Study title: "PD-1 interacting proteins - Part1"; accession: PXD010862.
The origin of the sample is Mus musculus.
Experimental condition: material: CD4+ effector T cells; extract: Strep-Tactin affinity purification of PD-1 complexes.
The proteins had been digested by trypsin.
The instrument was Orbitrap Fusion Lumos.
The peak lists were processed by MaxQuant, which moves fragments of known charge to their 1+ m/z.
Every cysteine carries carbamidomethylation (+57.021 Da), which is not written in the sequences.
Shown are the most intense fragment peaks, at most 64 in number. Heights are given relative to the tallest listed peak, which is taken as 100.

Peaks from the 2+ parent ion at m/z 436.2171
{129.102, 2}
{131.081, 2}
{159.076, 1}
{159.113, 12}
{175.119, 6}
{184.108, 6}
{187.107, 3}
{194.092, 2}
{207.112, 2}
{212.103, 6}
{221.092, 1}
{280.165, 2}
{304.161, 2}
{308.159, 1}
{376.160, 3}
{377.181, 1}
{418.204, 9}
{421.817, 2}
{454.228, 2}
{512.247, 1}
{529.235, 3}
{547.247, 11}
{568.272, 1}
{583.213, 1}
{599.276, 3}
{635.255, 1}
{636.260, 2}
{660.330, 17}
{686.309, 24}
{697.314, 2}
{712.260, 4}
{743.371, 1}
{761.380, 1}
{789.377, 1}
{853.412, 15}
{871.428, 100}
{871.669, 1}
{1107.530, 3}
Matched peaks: 175.119 = y1; 304.161 = y2; 418.204 = y3; 547.247 = y4; 660.330 = y5; 743.371 = y6; 212.103 = b2; 454.228 = b4; 568.272 = b5; 697.314 = b6; 529.235 = y4-H2O; 194.092 = b2-H2O; 308.159 = b3-NH3; 184.108 = a2; 871.428 = p
Top hit: QT[Dehydrated]LENER (confidence 75%)